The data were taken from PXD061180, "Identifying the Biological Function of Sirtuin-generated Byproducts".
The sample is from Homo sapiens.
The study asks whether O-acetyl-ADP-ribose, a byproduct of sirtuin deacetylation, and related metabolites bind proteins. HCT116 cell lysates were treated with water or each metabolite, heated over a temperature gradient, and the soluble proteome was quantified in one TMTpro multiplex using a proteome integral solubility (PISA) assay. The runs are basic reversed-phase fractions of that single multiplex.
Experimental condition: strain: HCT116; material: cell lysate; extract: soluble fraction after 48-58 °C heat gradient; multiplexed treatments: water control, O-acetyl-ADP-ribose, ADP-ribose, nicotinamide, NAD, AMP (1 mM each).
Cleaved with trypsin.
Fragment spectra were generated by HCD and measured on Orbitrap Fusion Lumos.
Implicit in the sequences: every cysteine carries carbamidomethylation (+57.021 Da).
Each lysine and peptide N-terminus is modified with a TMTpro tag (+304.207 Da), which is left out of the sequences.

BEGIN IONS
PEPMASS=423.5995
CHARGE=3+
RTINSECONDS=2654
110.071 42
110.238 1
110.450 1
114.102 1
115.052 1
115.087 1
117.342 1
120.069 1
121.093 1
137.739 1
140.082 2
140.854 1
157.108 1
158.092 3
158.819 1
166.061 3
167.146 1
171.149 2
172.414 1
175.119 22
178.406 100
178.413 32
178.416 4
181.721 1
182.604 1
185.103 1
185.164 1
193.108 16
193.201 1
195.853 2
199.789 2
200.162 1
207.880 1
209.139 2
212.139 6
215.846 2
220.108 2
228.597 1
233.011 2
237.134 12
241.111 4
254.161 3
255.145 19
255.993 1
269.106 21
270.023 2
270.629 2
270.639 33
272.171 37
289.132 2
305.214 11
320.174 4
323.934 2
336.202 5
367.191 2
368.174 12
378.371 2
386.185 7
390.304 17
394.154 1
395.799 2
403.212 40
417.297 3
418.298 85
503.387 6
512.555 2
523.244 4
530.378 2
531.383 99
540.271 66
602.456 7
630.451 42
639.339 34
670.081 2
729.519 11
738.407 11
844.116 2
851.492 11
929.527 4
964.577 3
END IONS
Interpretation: LLVVHMPR
Chance of being right: 99%
Other contenders: none close
Formula: C52[13C]7H102N14[15N]2O12S
Calculated mass: 1267.7759 Da
Protein's organism: Bos taurus
Measured neutral mass: 1267.777 Da
Cleavage: one end was not made by the enzyme
Stretches of unproven order: none
Fragment matches:
175.119 y(1)
272.171 y(2)
403.212 y(3)
540.271 y(4)
270.639 y(4)++
639.339 y(5)
320.174 y(5)++
738.407 y(6)
851.492 y(7)
418.298 b(1)
531.383 b(2)
630.451 b(3)
729.519 b(4)
157.108 y(1)-H2O
158.092 y(1)-NH3
254.161 y(2)-H2O
255.145 y(2)-NH3
386.185 y(3)-NH3
523.244 y(4)-NH3
390.304 a(1)
503.387 a(2)
602.456 a(3)
209.139 internal VH-CO
237.134 internal VH
241.111 internal HM-CO
269.106 internal HM
336.202 internal VVH
368.174 internal VHM
110.071 H immonium
305.214 whole tag